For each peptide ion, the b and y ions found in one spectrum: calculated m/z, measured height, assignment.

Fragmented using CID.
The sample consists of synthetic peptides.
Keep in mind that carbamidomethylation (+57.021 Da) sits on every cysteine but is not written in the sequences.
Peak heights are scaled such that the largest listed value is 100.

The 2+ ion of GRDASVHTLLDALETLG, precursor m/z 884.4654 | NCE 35
[329.157:2.56] = b3
[487.226:2.56] = b5
[525.788:1.28] = b10 2+
[583.302:7.69] = b11 2+
[586.294:11.54] = b6
[603.335:1.28] = y6
[618.820:21.79] = b12 2+
[675.362:21.79] = b13 2+
[720.391:1.28] = y14 2+
[723.353:15.38] = b7
[739.884:50.00] = b14 2+
[790.407:71.78] = b15 2+
[824.401:15.38] = b8
[831.446:3.85] = y8
[846.949:100.00] = b16 2+
[855.955:2.56] = y16 2+
[937.485:14.10] = b9
[1045.578:1.28] = y10
[1050.569:17.94] = b10
[1165.596:21.79] = b11
[1182.636:7.69] = y11
[1236.633:7.69] = b12
[1349.717:10.25] = b13
[1439.774:2.56] = y14
[1478.760:2.56] = b14

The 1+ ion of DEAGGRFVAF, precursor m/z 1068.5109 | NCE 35
[586.258:6.00] = b6
[696.383:1.00] = y6
[733.326:2.00] = b7
[753.404:2.00] = y7
[824.441:46.00] = y8
[832.395:3.00] = b8
[903.432:9.00] = b9
[953.484:100.00] = y9

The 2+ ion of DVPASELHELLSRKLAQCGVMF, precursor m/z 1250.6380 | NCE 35
[599.267:2.00] = b6
[613.247:5.00] = y5
[705.373:2.00] = y12 2+
[712.351:3.00] = b7
[724.381:1.00] = b13 2+
[741.306:4.00] = y6
[788.428:2.00] = b14 2+
[812.343:4.00] = y7
[826.437:1.00] = y14 2+
[844.970:4.00] = b15 2+
[849.410:6.00] = b8
[894.966:6.00] = y15 2+
[925.427:3.00] = y8
[944.518:12.00] = b17 2+
[951.508:10.00] = y16 2+
[978.453:15.00] = b9
[1016.029:5.00] = y17 2+
[1024.533:15.00] = b18 2+
[1053.522:14.00] = y9
[1059.545:6.00] = y18 2+
[1091.537:16.00] = b10
[1095.064:5.00] = y19 2+
[1102.578:54.00] = b20 2+
[1143.590:75.98] = y20 2+
[1168.099:64.99] = b21 2+
[1193.125:100.00] = y21 2+
[1204.621:20.00] = b11
[1209.623:11.00] = y10
[1291.653:3.00] = b12
[1296.655:20.00] = y11
[1409.739:14.00] = y12
[1447.754:11.00] = b13
[1522.823:15.00] = y13
[1575.849:14.00] = b14
[1651.866:13.00] = y14
[1688.933:26.00] = b15
[1759.970:21.00] = b16
[1788.925:9.00] = y15
[1888.029:7.00] = b17
[1902.009:3.00] = y16

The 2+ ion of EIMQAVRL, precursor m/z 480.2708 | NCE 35
[243.134:9.00] = b2
[288.203:100.00] = y2
[293.687:7.00] = y5 2+
[359.207:32.01] = y6 2+
[374.174:3.00] = b3
[387.271:27.00] = y3
[414.723:30.00] = b7 2+
[458.309:50.00] = y4
[502.233:2.00] = b4
[573.270:5.00] = b5
[586.367:25.00] = y5
[672.339:11.00] = b6
[717.408:23.00] = y6
[828.440:3.00] = b7

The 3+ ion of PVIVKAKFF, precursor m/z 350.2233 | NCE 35
[166.086:58.35] = y1
[197.128:51.37] = b2
[256.647:22.22] = y4 2+
[269.192:6.95] = b5 2+
[304.710:8.33] = b6 2+
[310.213:65.28] = b3
[313.155:23.61] = y2
[320.694:12.50] = y5 2+
[368.758:27.78] = b7 2+
[370.229:13.89] = y6 2+
[409.281:31.93] = b4
[426.771:93.07] = y7 2+
[441.250:15.28] = y3
[442.292:43.07] = b8 2+
[476.305:100.00] = y8 2+
[512.287:72.22] = y4
[537.376:5.55] = b5
[640.382:23.61] = y5
[736.508:1.39] = b7
[739.450:12.50] = y6

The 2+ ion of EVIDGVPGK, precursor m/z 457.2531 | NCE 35
[200.631:4.00] = y4 2+
[204.134:2.00] = y2
[229.118:7.00] = b2
[286.656:2.00] = y6 2+
[301.187:100.00] = y3
[342.202:2.00] = b3
[343.198:21.00] = y7 2+
[392.732:1.00] = y8 2+
[400.255:4.00] = y4
[572.304:21.00] = y6
[613.319:5.00] = b6
[685.388:13.00] = y7

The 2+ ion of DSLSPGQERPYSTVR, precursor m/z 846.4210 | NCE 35
[439.746:2.00] = y7 2+
[645.333:6.00] = y11 2+
[688.849:2.00] = y12 2+
[722.383:9.00] = y6
[745.392:2.00] = y13 2+
[788.908:100.00] = y14 2+
[878.484:2.00] = y7
[970.459:3.00] = b9
[1230.575:1.00] = b11
[1489.776:1.00] = y13
[1517.723:3.00] = b14

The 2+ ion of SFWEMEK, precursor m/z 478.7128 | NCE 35
[235.108:25.00] = b2
[361.663:4.00] = y5 2+
[407.196:2.00] = y3
[421.187:3.00] = b3
[435.197:2.00] = y6 2+
[536.238:8.00] = y4
[550.230:1.00] = b4
[722.318:100.00] = y5
[810.313:2.00] = b6

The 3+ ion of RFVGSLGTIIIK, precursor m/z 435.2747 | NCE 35
[147.113:13.05] = y1
[187.144:8.70] = y3 2+
[260.197:13.05] = y2
[274.153:13.05] = b5 2+
[294.210:4.35] = y5 2+
[304.177:4.35] = b2
[322.721:26.10] = y6 2+
[330.695:39.14] = b6 2+
[359.206:17.40] = b7 2+
[373.281:13.05] = y3
[379.263:26.10] = y7 2+
[403.245:8.70] = b3
[409.730:17.40] = b8 2+
[422.779:17.40] = y8 2+
[460.267:13.05] = b4
[466.272:8.70] = b9 2+
[486.365:13.05] = y4
[522.814:21.74] = b10 2+
[547.299:65.23] = b5
[579.356:30.44] = b11 2+
[587.413:17.40] = y5
[644.434:100.00] = y6
[660.383:13.05] = b6

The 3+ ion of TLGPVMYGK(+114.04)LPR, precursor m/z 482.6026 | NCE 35
[215.139:12.00] = b2
[272.172:5.00] = y2
[314.200:1.00] = y4 2+
[342.711:3.00] = y5 2+
[369.213:1.00] = b4
[385.256:4.00] = y3
[424.243:5.00] = y6 2+
[468.282:3.00] = b5
[587.824:6.00] = y9 2+
[599.322:5.00] = b6
[616.334:100.00] = y10 2+
[627.394:1.00] = y4
[636.344:2.00] = b11 2+
[672.876:3.00] = y11 2+
[684.415:5.00] = y5
[847.478:3.00] = y6